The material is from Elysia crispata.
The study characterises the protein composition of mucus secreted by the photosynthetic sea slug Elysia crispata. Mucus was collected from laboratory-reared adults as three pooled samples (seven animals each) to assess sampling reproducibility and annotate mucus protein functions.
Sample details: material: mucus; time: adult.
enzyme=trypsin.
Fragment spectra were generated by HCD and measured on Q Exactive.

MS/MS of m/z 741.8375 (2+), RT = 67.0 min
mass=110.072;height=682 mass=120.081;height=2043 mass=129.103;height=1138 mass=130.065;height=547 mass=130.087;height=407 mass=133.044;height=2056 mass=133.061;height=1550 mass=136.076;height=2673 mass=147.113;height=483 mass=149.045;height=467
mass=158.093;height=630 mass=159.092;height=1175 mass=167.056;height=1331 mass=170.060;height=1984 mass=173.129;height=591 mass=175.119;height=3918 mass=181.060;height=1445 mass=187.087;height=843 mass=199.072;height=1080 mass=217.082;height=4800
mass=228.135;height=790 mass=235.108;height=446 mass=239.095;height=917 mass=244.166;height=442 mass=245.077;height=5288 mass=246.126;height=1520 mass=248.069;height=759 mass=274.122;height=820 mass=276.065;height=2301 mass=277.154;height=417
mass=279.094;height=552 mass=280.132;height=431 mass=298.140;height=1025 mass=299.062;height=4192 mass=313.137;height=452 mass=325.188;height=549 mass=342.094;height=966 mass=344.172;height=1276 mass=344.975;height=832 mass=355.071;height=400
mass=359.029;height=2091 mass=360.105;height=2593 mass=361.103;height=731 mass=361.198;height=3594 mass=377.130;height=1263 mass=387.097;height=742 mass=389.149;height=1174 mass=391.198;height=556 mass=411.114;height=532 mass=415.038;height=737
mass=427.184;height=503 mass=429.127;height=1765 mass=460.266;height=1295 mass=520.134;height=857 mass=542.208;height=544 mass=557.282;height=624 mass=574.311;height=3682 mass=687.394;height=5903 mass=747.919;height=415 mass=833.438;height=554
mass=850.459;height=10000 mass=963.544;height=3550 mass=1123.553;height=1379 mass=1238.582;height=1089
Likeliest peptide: DEDC[Carbamidomethyl]LYLNVWR
ID confidence: 99%
Formula: C65H95N17O21S
Precursor error: -0.3 ppm
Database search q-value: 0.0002
Neutral mass: 1481.660 Da
Order taken from the database: D1-E2
Peak labels: 133.044 [immonium C(cam)], 136.076 [immonium Y], 158.093 [y1-NH3], 159.092 [immonium W], 175.119 [y1], 217.082 [a2], 228.135 [internal LN], 245.077 [b2], 246.126 [internal C[Carbamidomethyl]L-CO], 248.069 [internal DC[Carbamidomethyl]-CO], 274.122 [internal C[Carbamidomethyl]L], 276.065 [internal DC[Carbamidomethyl]], 277.154 [internal LY], 342.094 [b3-H2O], 344.172 [y2-NH3], 360.105 [b3], 361.198 [y2], 389.149 [internal DC[Carbamidomethyl]L], 391.198 [internal YLN], 460.266 [y3], 520.134 [b4], 557.282 [y4-NH3], 574.311 [y4], 687.394 [y5], 833.438 [y6-NH3], 850.459 [y6], 963.544 [y7]